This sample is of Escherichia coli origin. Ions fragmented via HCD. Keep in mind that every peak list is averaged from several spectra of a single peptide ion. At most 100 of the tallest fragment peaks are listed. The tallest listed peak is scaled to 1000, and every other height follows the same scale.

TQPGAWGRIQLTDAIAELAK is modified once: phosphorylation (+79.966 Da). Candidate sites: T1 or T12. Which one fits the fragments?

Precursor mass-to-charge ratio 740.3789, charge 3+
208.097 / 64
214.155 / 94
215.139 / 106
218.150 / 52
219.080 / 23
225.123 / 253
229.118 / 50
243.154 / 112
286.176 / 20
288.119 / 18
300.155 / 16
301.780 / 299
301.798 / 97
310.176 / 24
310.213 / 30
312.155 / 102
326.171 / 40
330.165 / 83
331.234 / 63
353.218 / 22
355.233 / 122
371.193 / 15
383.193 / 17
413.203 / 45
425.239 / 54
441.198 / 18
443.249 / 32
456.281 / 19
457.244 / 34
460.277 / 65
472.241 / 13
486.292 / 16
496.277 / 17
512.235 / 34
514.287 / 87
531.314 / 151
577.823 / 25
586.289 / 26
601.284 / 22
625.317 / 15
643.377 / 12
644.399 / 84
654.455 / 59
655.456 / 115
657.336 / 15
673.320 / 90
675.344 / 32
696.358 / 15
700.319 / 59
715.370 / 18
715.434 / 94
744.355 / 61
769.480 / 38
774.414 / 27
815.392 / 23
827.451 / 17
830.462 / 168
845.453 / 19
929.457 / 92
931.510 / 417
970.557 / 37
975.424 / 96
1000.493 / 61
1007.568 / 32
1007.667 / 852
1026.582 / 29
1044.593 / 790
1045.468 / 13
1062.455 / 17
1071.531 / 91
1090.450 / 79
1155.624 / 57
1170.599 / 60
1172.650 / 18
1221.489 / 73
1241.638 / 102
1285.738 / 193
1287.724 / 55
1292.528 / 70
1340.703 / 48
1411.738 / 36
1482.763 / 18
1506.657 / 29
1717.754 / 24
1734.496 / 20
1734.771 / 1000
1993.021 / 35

T1 bears the modification, and the peptide is T[+79.9663]QPGAWGRIQLTDAIAELAK. y9 at 931.510, y10 at 1044.593 and y12 at 1285.738 will fit T1 but will not fit T12.

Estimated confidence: secure
Explained peaks: 1044.59 [y10] | 931.51 [y9] | 1285.74 [y12] | 830.46 [y8] | 531.31 [y5] | 355.23 [internal-IQL] | 312.16 [internal-LTD-H2O] | 715.43 [y7] | 514.29 [y5-NH3] | 644.40 [y6] | 330.17 [internal-LTD] | 460.28 [y4] | 331.23 [y3] | 1155.62 [y11-NH3] | 218.15 [y2] | 443.25 [y4-NH3] | 1026.58 [y10-H2O] | 577.82 [y11-H2O^2] | 456.28 [internal-IQLT] | 1172.65 [y11] | 288.12 [internal-TDA] | 300.16 [internal-DAI] | 371.19 [internal-DAIA] | 625.32 [internal-PGAWGR] | 643.38 [y12^2]